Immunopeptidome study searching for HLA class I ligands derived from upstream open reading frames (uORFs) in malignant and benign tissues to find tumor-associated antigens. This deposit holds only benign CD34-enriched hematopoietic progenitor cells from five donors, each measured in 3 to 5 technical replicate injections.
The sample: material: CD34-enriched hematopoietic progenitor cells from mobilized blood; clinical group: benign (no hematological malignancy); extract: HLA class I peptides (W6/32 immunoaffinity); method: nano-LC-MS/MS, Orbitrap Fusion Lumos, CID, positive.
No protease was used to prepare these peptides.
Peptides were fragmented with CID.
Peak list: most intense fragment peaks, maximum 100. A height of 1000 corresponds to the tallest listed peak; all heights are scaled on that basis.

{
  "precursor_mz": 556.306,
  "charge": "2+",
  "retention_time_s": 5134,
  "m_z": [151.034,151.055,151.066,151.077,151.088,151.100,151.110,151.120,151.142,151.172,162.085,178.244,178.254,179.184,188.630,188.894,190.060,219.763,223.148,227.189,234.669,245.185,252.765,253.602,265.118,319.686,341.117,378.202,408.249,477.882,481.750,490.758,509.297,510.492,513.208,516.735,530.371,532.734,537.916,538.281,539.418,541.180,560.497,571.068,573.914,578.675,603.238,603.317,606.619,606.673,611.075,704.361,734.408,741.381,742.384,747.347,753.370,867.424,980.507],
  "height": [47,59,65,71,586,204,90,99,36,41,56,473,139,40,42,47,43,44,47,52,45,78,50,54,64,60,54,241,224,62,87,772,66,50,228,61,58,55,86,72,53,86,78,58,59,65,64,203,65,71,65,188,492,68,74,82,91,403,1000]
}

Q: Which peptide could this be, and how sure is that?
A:
#1 TYLPQTYII: 99%

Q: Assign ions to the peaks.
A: y2 (245.185) | b2 (265.118) | b3 (378.202) | y3 (408.249) | y4 (509.297) | b5 (603.317) | b6 (704.361) | y6 (734.408) | b7 (867.424) | b8 (980.507)

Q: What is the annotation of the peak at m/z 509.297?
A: The annotation at m/z 509.297 is y4, which stands for the last 4 residues (TYII), charge 1+.